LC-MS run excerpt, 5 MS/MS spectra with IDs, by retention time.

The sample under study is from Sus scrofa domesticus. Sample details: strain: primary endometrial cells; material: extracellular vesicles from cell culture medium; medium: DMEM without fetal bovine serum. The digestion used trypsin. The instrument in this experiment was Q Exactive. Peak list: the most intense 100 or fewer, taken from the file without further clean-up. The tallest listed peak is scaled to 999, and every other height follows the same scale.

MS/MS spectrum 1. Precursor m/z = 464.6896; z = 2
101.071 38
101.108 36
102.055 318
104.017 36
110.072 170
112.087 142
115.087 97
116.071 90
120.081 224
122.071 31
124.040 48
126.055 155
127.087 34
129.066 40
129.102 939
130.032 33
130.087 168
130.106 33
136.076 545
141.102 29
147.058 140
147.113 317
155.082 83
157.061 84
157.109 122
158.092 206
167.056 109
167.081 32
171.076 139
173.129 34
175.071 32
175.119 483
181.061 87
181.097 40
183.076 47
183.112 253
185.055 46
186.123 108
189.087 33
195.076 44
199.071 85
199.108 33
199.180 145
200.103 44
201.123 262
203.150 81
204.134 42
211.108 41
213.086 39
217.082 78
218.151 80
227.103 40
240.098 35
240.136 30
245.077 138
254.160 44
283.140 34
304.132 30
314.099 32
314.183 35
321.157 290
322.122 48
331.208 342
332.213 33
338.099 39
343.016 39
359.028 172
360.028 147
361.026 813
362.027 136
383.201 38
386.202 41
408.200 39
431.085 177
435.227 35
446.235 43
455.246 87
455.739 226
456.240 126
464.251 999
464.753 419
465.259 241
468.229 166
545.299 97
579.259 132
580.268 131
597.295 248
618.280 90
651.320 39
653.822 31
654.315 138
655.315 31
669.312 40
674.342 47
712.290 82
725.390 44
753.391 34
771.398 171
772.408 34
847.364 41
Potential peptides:
1) ESDEFC[+71.0371]K, probability 90%
Measured neutral mass: 927.365 Da
Interpreted peaks: 101.108 = K immonium, 102.055 = a1, 120.081 = F immonium, 129.102 = y1-H2O, 130.087 = y1-NH3, 130.106 = y1-H2O M+1, 147.113 = y1, 189.087 = a2, 199.071 = b2-H2O, 217.082 = b2, 304.132 = y2-NH3, 314.099 = b3-H2O, 321.157 = y2, 468.229 = y3, 579.259 = y4-H2O, 712.290 = y5

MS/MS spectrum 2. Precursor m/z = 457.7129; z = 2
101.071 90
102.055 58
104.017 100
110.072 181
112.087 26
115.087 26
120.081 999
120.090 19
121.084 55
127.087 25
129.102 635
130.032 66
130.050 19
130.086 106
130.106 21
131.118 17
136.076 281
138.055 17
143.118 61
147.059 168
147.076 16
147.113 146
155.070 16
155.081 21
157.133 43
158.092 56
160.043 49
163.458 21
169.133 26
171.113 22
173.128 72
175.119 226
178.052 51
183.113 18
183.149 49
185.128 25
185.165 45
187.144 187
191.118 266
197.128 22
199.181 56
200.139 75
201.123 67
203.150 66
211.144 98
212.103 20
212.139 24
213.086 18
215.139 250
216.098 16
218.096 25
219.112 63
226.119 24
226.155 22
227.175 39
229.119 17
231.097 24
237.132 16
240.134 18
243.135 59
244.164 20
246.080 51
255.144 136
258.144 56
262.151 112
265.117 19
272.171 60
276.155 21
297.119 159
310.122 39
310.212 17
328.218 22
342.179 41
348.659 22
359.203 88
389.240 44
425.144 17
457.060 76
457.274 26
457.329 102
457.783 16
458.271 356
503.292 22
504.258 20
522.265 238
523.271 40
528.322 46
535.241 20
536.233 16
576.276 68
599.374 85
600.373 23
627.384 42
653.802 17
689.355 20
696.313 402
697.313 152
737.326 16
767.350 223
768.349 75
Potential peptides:
1) FAC[+71.0371]YSPR, probability 90%
Measured neutral mass: 913.411 Da
Interpreted peaks: 112.087 = R-NH3 immonium, 120.081 = F immonium, 121.084 = F immonium M+1, 136.076 = Y immonium, 158.092 = y1-NH3, 175.119 = y1, 191.118 = a2, 219.112 = b2, 255.144 = y2-NH3, 272.171 = y2, 342.179 = y3-NH3, 348.659 = y5++, 359.203 = y3, 504.258 = y4-H2O, 522.265 = y4, 523.271 = y4 M+1, 696.313 = y5, 697.313 = y5 M+1, 767.350 = y6, 768.349 = y6 M+1

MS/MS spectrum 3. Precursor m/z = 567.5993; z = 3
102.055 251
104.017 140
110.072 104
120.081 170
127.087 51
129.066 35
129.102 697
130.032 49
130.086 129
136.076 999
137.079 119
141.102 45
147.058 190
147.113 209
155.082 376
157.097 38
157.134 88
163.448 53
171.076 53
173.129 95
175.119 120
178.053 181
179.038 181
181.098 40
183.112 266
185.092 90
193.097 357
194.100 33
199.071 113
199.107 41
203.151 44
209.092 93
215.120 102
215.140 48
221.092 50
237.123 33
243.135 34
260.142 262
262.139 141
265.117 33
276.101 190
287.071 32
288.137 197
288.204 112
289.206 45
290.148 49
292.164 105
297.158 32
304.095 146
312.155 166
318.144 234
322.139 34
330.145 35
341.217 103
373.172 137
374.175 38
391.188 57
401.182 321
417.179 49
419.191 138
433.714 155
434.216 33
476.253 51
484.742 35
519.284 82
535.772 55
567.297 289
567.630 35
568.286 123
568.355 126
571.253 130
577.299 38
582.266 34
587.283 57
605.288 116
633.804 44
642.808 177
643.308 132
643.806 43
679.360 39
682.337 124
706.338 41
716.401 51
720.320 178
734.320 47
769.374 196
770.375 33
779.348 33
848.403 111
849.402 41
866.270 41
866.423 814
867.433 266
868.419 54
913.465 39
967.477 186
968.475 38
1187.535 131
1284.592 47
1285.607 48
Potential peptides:
1) IC[+71.0371]EPGYTPSYKEDK, probability 90%
Protein match: Cathepsin B (CTSB, A1E295)
Measured neutral mass: 1699.776 Da
Interpreted peaks: 102.055 = E immonium, 129.102 = y1-H2O, 130.086 = y1-NH3, 136.076 = Y immonium, 137.079 = Y immonium M+1, 147.113 = y1, 260.142 = y4++, 262.139 = y2, 288.137 = b2, 318.144 = internal PGY, 322.139 = internal GYT, 373.172 = y3-H2O, 374.175 = y3-H2O M+1, 391.188 = y3, 417.179 = b3, 419.191 = internal PGYT, 433.714 = y7++, 434.216 = y7++ M+1, 476.253 = internal PSYK, 519.284 = y4, 571.253 = b5, 605.288 = internal PSYKE, 633.804 = y11-H2O++, 642.808 = y11++, 643.308 = y11++ M+1, 643.806 = y11++ M+2, 682.337 = y5, 720.320 = b12++, 734.320 = b6, 769.374 = y6, 770.375 = y6 M+1, 848.403 = y7-H2O, 849.402 = y7-H2O M+1, 866.423 = y7, 867.433 = y7 M+1, 967.477 = y8, 968.475 = y8 M+1, 1187.535 = y10, 1284.592 = y11

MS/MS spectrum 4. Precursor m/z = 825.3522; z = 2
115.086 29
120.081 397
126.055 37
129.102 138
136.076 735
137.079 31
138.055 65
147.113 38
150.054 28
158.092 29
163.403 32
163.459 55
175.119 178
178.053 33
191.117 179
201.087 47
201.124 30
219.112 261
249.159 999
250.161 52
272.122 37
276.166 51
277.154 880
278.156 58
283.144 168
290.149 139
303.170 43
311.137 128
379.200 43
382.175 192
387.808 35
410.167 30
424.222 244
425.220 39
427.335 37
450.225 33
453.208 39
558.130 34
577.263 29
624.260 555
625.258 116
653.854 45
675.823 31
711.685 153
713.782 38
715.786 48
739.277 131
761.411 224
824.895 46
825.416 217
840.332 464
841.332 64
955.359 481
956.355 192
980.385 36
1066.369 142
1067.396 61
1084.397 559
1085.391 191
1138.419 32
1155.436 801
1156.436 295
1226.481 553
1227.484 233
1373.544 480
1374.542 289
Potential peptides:
1) IYFAAEDTDC[+71.0371]C[+71.0371]TR, probability 90%
Measured neutral mass: 1648.690 Da
Interpreted peaks: 120.081 = F immonium, 136.076 = Y immonium, 137.079 = Y immonium M+1, 158.092 = y1-NH3, 175.119 = y1, 191.117 = internal FA-CO, 201.087 = internal AE, 219.112 = internal FA, 249.159 = a2, 250.161 = a2 M+1, 272.122 = internal AAE, 276.166 = y2, 277.154 = b2, 278.156 = b2 M+1, 283.144 = internal YF-CO, 290.149 = internal FAA, 311.137 = internal YF, 382.175 = internal YFA, 424.222 = b3, 624.260 = y4, 625.258 = y4 M+1, 739.277 = y5, 840.332 = y6, 841.332 = y6 M+1, 955.359 = y7, 956.355 = y7 M+1, 1084.397 = y8, 1085.391 = y8 M+1, 1138.419 = y9-NH3, 1155.436 = y9, 1156.436 = y9 M+1, 1226.481 = y10, 1227.484 = y10 M+1, 1373.544 = y11, 1374.542 = y11 M+1

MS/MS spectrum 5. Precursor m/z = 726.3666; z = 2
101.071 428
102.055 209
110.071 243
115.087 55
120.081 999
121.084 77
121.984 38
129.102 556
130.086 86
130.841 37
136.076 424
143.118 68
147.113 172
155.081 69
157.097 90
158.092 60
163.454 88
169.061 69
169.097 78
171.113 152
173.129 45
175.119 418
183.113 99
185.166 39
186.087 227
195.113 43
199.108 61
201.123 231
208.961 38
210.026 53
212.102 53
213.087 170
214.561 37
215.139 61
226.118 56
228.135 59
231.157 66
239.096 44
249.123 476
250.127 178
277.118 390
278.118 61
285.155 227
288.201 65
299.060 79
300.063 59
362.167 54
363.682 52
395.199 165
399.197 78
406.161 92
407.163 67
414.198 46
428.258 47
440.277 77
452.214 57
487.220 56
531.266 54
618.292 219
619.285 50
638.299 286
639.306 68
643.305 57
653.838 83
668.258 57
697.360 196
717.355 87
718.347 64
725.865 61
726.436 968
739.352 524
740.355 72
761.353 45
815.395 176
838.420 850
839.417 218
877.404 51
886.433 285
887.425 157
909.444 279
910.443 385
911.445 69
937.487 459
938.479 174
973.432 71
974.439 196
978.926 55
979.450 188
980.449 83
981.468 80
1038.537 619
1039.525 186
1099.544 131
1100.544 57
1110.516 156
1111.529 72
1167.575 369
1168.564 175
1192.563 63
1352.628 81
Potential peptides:
1) VGQETVVTGWGYR, probability 99%
Molecular formula: C65H98N18O20
Backbone bonds with an ion: 9 of 12
Measured neutral mass: 1450.719 Da
Interpreted peaks: 101.071 = Q immonium, 102.055 = E immonium, 129.102 = a2, 136.076 = Y immonium, 157.097 = b2, 158.092 = y1-NH3, 175.119 = y1, 285.155 = b3, 395.199 = y3, 414.198 = b4, 638.299 = y5, 639.306 = y5 M+1, 717.355 = precursor-H2O++, 739.352 = y6, 740.355 = y6 M+1, 838.420 = y7, 839.417 = y7 M+1, 937.487 = y8, 1038.537 = y9, 1039.525 = b10-H2O, 1167.575 = y10